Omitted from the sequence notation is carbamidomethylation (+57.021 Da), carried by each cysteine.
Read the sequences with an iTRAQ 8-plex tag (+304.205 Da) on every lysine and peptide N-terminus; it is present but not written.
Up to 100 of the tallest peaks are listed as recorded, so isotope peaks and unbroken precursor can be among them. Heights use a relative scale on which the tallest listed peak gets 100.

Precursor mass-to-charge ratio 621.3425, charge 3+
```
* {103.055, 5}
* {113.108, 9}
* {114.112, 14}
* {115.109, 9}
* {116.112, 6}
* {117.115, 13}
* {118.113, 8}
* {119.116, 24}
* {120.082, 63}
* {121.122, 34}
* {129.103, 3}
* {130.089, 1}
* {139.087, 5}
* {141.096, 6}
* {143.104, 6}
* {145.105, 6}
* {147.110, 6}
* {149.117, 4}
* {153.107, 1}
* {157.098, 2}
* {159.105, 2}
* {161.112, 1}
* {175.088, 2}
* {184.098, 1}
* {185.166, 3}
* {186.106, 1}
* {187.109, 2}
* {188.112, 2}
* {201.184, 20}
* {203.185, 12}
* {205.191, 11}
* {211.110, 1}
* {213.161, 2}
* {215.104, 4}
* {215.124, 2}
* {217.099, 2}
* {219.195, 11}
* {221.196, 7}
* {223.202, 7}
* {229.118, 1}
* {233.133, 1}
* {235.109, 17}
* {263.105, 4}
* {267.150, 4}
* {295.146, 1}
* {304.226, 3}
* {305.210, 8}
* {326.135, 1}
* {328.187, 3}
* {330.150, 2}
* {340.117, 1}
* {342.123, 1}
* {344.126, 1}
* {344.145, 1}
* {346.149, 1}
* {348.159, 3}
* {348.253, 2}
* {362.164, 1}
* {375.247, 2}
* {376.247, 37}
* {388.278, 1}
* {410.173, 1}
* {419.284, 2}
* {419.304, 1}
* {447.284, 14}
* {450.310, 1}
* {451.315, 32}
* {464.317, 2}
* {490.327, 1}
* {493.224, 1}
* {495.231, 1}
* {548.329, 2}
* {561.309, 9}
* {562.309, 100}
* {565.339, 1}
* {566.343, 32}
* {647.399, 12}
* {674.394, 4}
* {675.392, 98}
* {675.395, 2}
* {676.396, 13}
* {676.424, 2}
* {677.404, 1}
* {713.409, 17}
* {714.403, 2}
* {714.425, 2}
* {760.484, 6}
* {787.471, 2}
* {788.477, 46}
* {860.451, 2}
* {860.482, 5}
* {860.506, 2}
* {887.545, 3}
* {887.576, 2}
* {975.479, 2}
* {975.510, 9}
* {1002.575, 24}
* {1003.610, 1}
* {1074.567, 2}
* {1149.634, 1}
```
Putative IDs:
  AADLLVDFFDK | 99%
Modifications: only the fixed ones
Elemental formula: C73[13C]14H136N18[15N]2O24
Calculated mass: 1861.0447 Da
Precursor error: -20.9 ppm
Explained intensity: 67%
Observed mass: 1861.006 Da
Fragment matches: 113.108: tag reporter; 114.112: tag reporter; 115.109: tag reporter; 116.112: tag reporter; 117.115: tag reporter; 118.113: tag reporter; 119.116: tag reporter; 121.122: tag reporter; 229.118: DL internal; 305.210: tag ion; 328.187: LVD internal; 348.253: a(1); 376.247: b(1); 419.284: a(2); 447.284: b(2); 451.315: y(1); 548.329: y(2)-18; 562.309: b(3); 566.343: y(2); 647.399: a(4); 675.392: b(4); 676.396: b(4) isotope; 677.404: b(4) 2nd isotope; 713.409: y(3); 760.484: a(5); 788.477: b(5); 860.482: y(4); 887.545: b(6); 975.510: y(5); 1002.575: b(7); 1074.567: y(6); 1149.634: b(8)

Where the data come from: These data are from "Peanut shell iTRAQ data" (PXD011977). This sample is of Arachis hypogaea origin. Sample conditions: run type: fraction series; material: shell; extract: high-pH reversed-phase peptide fraction; itraq channels: mixed treatment conditions. Digestion was done with trypsin. Recorded on TripleTOF 5600.